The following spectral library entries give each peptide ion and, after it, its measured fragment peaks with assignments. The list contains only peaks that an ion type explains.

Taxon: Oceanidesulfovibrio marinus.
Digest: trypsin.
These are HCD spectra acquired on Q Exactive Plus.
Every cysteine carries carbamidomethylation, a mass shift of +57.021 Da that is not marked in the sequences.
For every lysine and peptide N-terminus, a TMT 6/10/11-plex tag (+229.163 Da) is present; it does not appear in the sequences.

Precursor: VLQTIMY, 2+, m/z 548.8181
104.053 87.0 (Imm-M)
136.076 28.2 (Imm-Y)
182.081 46.5 (y1)
230.170 51.6 (tag ion)
313.121 36.2 (y2)
329.239 16.2 (b1)
442.322 19.6 (b2)
570.381 43.7 (b3)
643.436 13.3 (a4)
653.418 49.6 (b4-H2O)
671.429 100.0 (b4)
766.500 14.2 (b5-H2O)
784.513 35.8 (b5)
Match confidence: 0.99

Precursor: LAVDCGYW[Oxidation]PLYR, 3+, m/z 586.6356
133.043 7.5 (Imm-C(cam))
136.076 100.0 (Imm-Y)
158.092 3.8 (y1-NH3)
175.119 28.3 (y1)
183.149 5.7 (int. PL-CO)
193.097 4.1 (int. GY-CO)
211.144 5.4 (int. PL)
221.092 5.5 (int. GY)
230.170 15.8 (tag ion)
274.663 7.1 (y4²⁺)
321.155 4.5 (y2-NH3)
338.182 5.3 (y2)
343.254 8.1 (b1)
414.291 15.6 (b2)
451.266 3.9 (y3)
513.361 13.6 (b3)
531.291 4.0 (y4-NH3)
548.319 60.5 (y4)
628.387 16.8 (b4)
750.393 18.6 (y5)
788.416 4.8 (b5)
845.438 23.8 (b6)
970.477 4.6 (y7)
980.508 8.3 (a7)
1008.503 14.5 (b7)
Match confidence: 0.90

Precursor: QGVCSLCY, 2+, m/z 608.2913
133.043 100.0 (Imm-C(cam))
136.076 29.5 (Imm-Y)
182.081 28.3 (y1)
230.170 35.1 (tag ion)
324.101 28.6 (y2-H2O)
342.111 64.9 (y2)
358.228 12.0 (b1)
415.249 16.1 (b2)
486.323 7.2 (a3)
514.318 37.8 (b3)
646.351 6.0 (a4)
674.349 28.7 (b4)
733.385 10.6 (a5)
743.369 32.2 (b5-H2O)
761.380 80.0 (b5)
846.470 25.1 (a6)
856.452 9.5 (b6-H2O)
874.464 39.0 (b6)
Match confidence: 0.99